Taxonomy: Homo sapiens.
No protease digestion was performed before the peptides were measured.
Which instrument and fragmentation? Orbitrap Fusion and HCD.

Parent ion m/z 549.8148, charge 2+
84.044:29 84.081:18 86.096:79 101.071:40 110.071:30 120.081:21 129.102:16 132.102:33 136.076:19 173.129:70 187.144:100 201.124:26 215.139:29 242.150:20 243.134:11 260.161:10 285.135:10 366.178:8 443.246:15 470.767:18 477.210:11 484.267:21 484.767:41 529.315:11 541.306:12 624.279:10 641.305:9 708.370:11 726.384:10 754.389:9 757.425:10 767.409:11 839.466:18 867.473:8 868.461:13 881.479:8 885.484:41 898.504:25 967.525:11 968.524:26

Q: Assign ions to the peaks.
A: 132.10 -> y1 +L; 260.16 -> y2 +Q; 898.50 -> y7; 201.12 -> b2 +SL; 726.38 -> b6; 839.47 -> b7 +L; 967.53 -> b8 +Q; 484.27 -> b8++; 242.15 -> y2-H2O; 243.13 -> y2-NH3; 881.48 -> y7-NH3; 708.37 -> b6-H2O; 173.13 -> a2; 541.31 -> precursor-NH3++; 84.04 -> imm. Q-NH3; 84.08 -> imm. K-NH3; 86.10 -> imm. L/I; 101.07 -> imm. Q; 120.08 -> imm. F; 136.08 -> imm. Y

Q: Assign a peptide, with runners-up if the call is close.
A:
1. SLYKSFLQL | near certain
Probable co-eluting peptide: TLQEVHFLL, charge 2, m/z 550.31; its peaks: 215.14 -> b2; 529.32 -> y4; 757.43 -> y6; 885.48 -> y7; 968.52 -> b8